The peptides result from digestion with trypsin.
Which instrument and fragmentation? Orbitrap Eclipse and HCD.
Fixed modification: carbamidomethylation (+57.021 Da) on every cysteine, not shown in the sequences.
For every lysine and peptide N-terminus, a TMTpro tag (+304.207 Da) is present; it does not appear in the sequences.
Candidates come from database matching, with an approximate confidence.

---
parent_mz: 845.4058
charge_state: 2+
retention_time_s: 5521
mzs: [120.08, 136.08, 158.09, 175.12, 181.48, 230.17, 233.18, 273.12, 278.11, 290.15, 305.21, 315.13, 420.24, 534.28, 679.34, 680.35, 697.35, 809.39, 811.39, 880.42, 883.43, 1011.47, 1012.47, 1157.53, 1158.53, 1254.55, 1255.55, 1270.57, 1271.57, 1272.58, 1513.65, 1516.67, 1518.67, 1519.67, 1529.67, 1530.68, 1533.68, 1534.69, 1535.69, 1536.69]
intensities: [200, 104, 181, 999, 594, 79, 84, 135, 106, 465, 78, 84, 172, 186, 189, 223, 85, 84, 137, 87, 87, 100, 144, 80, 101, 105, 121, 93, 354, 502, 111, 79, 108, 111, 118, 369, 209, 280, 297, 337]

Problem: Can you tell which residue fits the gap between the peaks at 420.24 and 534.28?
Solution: The difference is 114.04, which corresponds to asparagine (N), residue mass 114.04.

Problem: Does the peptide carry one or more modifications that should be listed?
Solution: No, nothing to report.

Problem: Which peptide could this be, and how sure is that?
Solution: DNYNAEFLEDR
How sure: confident

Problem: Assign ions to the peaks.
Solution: {"120.08": "immonium F", "136.08": "immonium Y", "158.09": "y1-17", "175.12": "y1", "273.12": "y2-17", "290.15": "y2", "305.21": "cleaved tag", "315.13": "internal NAE", "420.24": "b1", "534.28": "b2", "679.34": "y5", "697.35": "b3", "811.39": "b4", "1011.47": "b6", "1158.53": "b7", "1270.57": "y10"}

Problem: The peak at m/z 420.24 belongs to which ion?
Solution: The m/z 420.24 peak is b1, meaning the first residue (D), charge 1+.